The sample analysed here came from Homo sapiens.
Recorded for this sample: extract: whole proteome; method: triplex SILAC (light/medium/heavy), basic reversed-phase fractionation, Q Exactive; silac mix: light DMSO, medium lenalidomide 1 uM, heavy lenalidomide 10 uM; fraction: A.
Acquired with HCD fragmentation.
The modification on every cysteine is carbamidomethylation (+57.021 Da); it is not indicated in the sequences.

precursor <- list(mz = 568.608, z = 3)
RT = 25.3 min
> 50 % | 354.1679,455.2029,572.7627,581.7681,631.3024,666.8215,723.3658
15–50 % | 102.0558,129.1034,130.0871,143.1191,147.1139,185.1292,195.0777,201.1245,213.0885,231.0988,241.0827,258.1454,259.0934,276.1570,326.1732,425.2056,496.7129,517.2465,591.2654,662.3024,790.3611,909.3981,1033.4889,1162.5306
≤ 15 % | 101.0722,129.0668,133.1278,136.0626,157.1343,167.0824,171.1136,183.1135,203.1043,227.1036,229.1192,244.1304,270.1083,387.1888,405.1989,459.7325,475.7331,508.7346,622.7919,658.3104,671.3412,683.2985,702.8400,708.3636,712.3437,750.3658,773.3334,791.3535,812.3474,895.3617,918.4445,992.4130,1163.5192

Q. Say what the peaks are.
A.
| m/z | ion |
|---|---|
| 147.1139 | y1 +K |
| 276.1570 | y2 +E |
| 405.1989 | y3 +E |
| 203.1043 | y3²⁺ |
| 591.2654 | y5 +GE |
| 662.3024 | y6 +A |
| 790.3611 | y7 +Q |
| 459.7325 | y8²⁺ +K |
| 1033.4889 | y9 +D |
| 517.2465 | y9²⁺ |
| 1162.5306 | y10 +E |
| 581.7681 | y10²⁺ |
| 631.3024 | y11²⁺ +V |
| 666.8215 | y12²⁺ +A |
| 723.3658 | y13²⁺ +L |
| 259.0934 | b2 +EE |
| 129.1034 | y1-H2O |
| 130.0871 | y1-NH3 |
| 258.1454 | y2-H2O |
| 387.1888 | y3-H2O |
| 773.3334 | y7-NH3 |
| 508.7346 | y9-NH3²⁺ |
| 572.7627 | y10-H2O²⁺ |
| 622.7919 | y11-NH3²⁺ |
| 658.3104 | y12-NH3²⁺ |
| 241.0827 | b2-H2O |
| 354.1679 | b3-H2O |
| 425.2056 | b4-H2O |
| 102.0558 | a1 |
| 231.0988 | a2 |
| 129.0668 | int(AG) |
| 143.1191 | int(AV-CO) |
| 157.1343 | int(LA-CO) |
| 171.1136 | int(AV) |
| 185.1292 | int(LA) |
| 244.1304 | int(DK) |
| 101.0722 | imm Q |

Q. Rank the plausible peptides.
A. {"EELAVEDKQAGEEEK": "99%"}
Probably co-isolated: EVPEEYSER (2+), giving b2 229.1192, b3 326.1732, y5 683.2985, y6 812.3474, y7 909.3981